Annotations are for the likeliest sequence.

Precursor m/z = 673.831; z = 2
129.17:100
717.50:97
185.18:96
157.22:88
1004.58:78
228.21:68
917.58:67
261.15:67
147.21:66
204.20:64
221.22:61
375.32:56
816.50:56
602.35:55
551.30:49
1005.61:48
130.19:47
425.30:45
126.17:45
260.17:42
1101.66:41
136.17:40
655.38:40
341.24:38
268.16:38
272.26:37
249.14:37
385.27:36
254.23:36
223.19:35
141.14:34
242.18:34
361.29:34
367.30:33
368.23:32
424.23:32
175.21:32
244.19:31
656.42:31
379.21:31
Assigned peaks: 147.21 y1, 261.15 y2, 375.32 y3, 602.35 y5, 717.50 y6, 816.50 y7, 917.58 y8, 1004.58 y9, 1101.66 y10, 551.30 y10²⁺, 129.17 y1-H2O, 141.14 b2-H2O, 228.21 b3-H2O, 1005.61 y9 iso1
Ranking:
  ASSPSTVDNLNNK (confident, 99%)
Mods: none
Chemical formula: C54H91N17O23
Calculated monoisotopic mass: 1345.6474 Da
Explained intensity: 44%
Backbone bonds with an ion: 9 of 12
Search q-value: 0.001
Source protein: Pleckstrin homology domain-containing family F member 2 (LOC551633, A0A7M7MTN6)
Stretches of unproven order: A1-S3, N9-L10

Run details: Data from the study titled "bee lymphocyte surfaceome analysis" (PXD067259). The analysed material came from Apis mellifera. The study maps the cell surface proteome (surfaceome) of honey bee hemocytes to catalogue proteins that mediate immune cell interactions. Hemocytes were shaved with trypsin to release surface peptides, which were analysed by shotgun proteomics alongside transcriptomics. The sample: material: hemocytes; extract: cell-surface tryptic shaving peptides. The digesting enzyme was trypsin. How were the spectra acquired? On Orbitrap Exploris 240, using HCD. Fragment m/z values are accurate only to about 0.5.